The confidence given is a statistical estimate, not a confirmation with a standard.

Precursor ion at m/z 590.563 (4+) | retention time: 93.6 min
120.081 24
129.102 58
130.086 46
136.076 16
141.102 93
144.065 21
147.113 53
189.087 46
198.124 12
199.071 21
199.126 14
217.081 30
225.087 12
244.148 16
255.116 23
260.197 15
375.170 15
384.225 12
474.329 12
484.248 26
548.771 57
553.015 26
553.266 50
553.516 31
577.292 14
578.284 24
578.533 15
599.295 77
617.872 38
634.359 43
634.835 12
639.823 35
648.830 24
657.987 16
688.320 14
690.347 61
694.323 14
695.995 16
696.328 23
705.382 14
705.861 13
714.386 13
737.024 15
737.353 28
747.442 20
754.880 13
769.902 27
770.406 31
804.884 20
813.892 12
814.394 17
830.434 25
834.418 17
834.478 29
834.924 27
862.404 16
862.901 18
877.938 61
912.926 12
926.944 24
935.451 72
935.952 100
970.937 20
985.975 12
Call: IRPNMFAHETVTQSLC(+57.02)TLLK
Probability correct: 99%
Modified residues: carbamidomethylation on C16; Molecular formula: C103H171N29O30S2; Calculated mass: 2358.2188 Da; Intensity explained: 34%; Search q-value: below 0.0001; Precursor neutral mass: 2358.223 Da
Assignments:
120.081 24 imm F
129.102 58 y1-H2O
130.086 46 y1-NH3
136.076 16 unassigned
141.102 93 unassigned
144.065 21 unassigned
147.113 53 y1
189.087 46 unassigned
198.124 12 unassigned
199.071 21 unassigned
199.126 14 unassigned
217.081 30 unassigned
225.087 12 unassigned
244.148 16 unassigned
255.116 23 unassigned
260.197 15 y2
375.170 15 int(LC(+57.02)T)
384.225 12 unassigned
474.329 12 y4
484.248 26 b8^2
548.771 57 b9^2
553.015 26 unassigned
553.266 50 unassigned
553.516 31 unassigned
577.292 14 unassigned
578.284 24 unassigned
578.533 15 unassigned
599.295 77 b10^2
617.872 38 unassigned
634.359 43 y5
634.835 12 unassigned
639.823 35 b11-H2O^2
648.830 24 b11^2
657.987 16 unassigned
688.320 14 unassigned
690.347 61 b12-H2O^2
694.323 14 unassigned
695.995 16 unassigned
696.328 23 unassigned
705.382 14 unassigned
705.861 13 unassigned
714.386 13 unassigned
737.024 15 unassigned
737.353 28 unassigned
747.442 20 y6
754.880 13 unassigned
769.902 27 unassigned
770.406 31 unassigned
804.884 20 unassigned
813.892 12 unassigned
814.394 17 unassigned
830.434 25 b7
834.418 17 unassigned
834.478 29 y7
834.924 27 unassigned
862.404 16 unassigned
862.901 18 unassigned
877.938 61 unassigned
912.926 12 unassigned
926.944 24 unassigned
935.451 72 unassigned
935.952 100 unassigned
970.937 20 unassigned
985.975 12 unassigned

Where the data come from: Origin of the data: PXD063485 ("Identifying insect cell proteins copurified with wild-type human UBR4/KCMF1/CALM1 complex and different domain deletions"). Species sampled: Trichoplusia ni. The sample: strain: High Five cells; material: purified recombinant human UBR4/KCMF1/CALM1 complex with copurified insect proteins; extract: HisTrap affinity and size-exclusion purification. Cleavage enzyme: trypsin. The instrument was Orbitrap Exploris 480, and the fragmentation method was HCD.